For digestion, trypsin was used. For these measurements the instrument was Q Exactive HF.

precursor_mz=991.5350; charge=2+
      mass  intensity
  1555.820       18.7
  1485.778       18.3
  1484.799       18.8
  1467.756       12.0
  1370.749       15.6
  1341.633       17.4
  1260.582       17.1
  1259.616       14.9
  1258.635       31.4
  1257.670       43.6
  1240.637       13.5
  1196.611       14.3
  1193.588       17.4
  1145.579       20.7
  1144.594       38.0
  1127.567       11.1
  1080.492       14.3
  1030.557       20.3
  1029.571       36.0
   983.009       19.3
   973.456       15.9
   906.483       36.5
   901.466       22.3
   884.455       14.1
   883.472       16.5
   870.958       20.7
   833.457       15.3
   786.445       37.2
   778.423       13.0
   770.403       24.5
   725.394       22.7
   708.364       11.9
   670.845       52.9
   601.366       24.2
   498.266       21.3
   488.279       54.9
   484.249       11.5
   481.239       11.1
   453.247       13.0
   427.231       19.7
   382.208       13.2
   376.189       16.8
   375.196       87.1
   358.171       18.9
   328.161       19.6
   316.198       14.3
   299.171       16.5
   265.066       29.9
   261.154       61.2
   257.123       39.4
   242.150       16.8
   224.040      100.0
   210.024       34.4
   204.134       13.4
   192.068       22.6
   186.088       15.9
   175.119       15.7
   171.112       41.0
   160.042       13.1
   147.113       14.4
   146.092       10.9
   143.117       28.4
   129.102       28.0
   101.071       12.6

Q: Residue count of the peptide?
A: Residue count: 20.

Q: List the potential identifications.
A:
1) AVAGQANLLDKDGQIINGGK (99%)

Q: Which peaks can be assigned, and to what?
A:
375.196	y4
261.154	y3
488.279	y5
1257.670	y12
171.112	b2
257.123	internal AGQ
1144.594	y11
786.445	y8
906.483	y18^2+
1029.571	y10
143.117	a2
129.102	y1-18
601.366	y6
725.394	b8
901.466	y9
498.266	b6
870.958	y17^2+
427.231	b5
328.161	internal AGQA
983.009	prec-17^2+
358.171	y4-17
1484.799	y14
1555.820	y15
242.150	b3
883.472	y9-18
299.171	b4
186.088	internal GQ
1370.749	y13
833.457	y16-18^2+
147.113	y1
1196.611	b12
884.455	y9-17
1240.637	y12-17
204.134	y2
778.423	y15^2+
101.071	Q immonium
1467.756	y14-17
708.364	b8-17
1127.567	y11-17
481.239	b6-17